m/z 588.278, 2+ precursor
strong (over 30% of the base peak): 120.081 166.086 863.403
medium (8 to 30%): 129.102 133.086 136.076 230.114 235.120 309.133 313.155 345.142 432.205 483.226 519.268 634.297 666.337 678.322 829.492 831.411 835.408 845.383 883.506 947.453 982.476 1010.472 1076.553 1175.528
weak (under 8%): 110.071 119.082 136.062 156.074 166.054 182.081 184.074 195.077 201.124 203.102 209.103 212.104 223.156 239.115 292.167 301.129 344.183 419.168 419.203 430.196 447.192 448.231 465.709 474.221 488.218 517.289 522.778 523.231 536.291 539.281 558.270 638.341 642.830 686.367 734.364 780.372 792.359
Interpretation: TQDPHVNAFF, secure
Mods: none
Bonds covered: 7 of 9
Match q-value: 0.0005
Protein: Dedicator of cytokinesis protein 10 (DOCK10, Q96BY6)
Residues: 855-864
Protein's organism: Homo sapiens
Stretches of unproven order: T1-Q2, H5-V6
Labelled peaks: {"y1 +F": 166.086, "y2 +F": 313.155, "y6": 734.364, "y7 +P": 831.411, "b2 +TQ": 230.114, "b3 +D": 345.142, "b6 +PHV": 678.322, "b7 +N": 792.359, "b8 +A": 863.403, "b8(2+)": 432.205, "b9 +F": 1010.472, "b2-H2O": 212.104, "a8": 835.408, "a9": 982.476, "internal PH": 235.120, "internal PHVN": 448.231, "internal PHVNA": 519.268, "internal PHVNAF": 666.337, "imm(H)": 110.071, "imm(F)": 120.081}

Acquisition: The sample material stems from Homo sapiens. Frozen tumour tissue was homogenised and lysed in CHAPS. MHC I complexes were immunoprecipitated with W6/32, eluted with acid and peptides desalted on C18 stage tips. Runs used a nanoLC Aurora 25 cm C18 column with a 106 min gradient on an Orbitrap Ascend in DDA mode. Recorded for this sample: material: primary tumor tissue (colon); clinical group: colorectal adenocarcinoma; extract: HLA class I peptides (W6/32 immunoprecipitation). Measurement was carried out with no protease digestion. Instrument | Orbitrap Ascend.